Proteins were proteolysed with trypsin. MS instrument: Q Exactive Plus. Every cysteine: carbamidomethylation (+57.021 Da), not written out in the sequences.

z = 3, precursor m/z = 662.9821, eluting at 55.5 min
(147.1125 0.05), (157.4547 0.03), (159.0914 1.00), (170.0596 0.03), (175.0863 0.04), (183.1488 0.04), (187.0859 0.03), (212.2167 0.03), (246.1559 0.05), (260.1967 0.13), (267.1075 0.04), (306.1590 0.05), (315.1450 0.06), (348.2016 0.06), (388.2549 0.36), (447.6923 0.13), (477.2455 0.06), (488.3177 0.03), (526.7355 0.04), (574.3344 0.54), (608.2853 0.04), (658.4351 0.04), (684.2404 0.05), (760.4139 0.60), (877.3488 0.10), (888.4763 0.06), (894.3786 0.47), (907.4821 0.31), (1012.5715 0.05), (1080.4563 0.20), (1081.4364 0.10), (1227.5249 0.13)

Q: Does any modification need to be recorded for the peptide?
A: Negative.

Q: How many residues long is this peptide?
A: It contains 16 residues.

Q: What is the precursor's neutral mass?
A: It comes to 1985.924 Da, via (m/z − 1.00728) × 3.

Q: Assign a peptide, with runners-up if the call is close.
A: PLHEMNGDWFWWGALK
Assignment confidence: almost certain
Not ruled out: none

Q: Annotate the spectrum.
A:
147.1125 y1
159.0914 imm W
183.1488 a2
260.1967 y2
267.1075 int. HE
315.1450 int. WGA
348.2016 b3
388.2549 y4
447.6923 b8++
477.2455 b4
574.3344 y5
608.2853 b5
760.4139 y6
877.3488 b8-NH3
894.3786 b8
907.4821 y7
1080.4563 b9
1227.5249 b10

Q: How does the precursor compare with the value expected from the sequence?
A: The error is -0.1 ppm, given a calculated m/z of 662.9822.